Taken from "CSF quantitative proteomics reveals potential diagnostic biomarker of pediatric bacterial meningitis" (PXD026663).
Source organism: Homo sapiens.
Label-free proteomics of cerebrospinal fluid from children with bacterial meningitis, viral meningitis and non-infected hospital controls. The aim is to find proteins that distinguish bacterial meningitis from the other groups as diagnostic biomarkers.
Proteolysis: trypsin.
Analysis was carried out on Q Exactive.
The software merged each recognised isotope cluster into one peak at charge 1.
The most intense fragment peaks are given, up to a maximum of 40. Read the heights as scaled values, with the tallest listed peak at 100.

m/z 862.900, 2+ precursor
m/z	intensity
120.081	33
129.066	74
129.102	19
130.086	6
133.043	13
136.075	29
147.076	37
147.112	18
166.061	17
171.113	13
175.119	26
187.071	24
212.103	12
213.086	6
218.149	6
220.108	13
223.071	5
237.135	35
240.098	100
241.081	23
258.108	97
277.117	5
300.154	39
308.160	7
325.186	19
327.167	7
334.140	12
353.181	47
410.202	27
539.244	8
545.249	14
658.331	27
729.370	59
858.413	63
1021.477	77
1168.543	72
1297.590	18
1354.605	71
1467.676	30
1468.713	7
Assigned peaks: 175.12 [y1 +R], 545.25 [y4 +D(-h2o)C(cam)L], 658.33 [y5 +L], 729.37 [y6 +A], 858.41 [y7 +E], 1021.48 [y8 +Y], 1168.54 [y9 +F], 1297.59 [y10 +E], 1354.61 [y11 +G], 1467.68 [y12 +L], 258.11 [b2 +EQ], 240.10 [b2-H2O], 241.08 [b2-NH3], 353.18 [b3-H2O], 410.20 [b4-H2O], 539.24 [b5-H2O], 171.11 [internal-LG], 187.07 [internal-GE], 277.12 [internal-EF], 300.15 [internal-LGE], 334.14 [internal-GEF], 120.08 [F immonium], 133.04 [C(cam) immonium], 136.08 [Y immonium]
Candidate: EQLGEFYEALD(-h2o)C(cam)LR
Est. probability: 0.90
Could also be: none
Modifications: dehydration on D11 and carbamidomethylation on C12 | Theoretical neutral mass: 1723.7876 Da | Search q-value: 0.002 | Species: Homo sapiens | Neutral mass: 1723.785 Da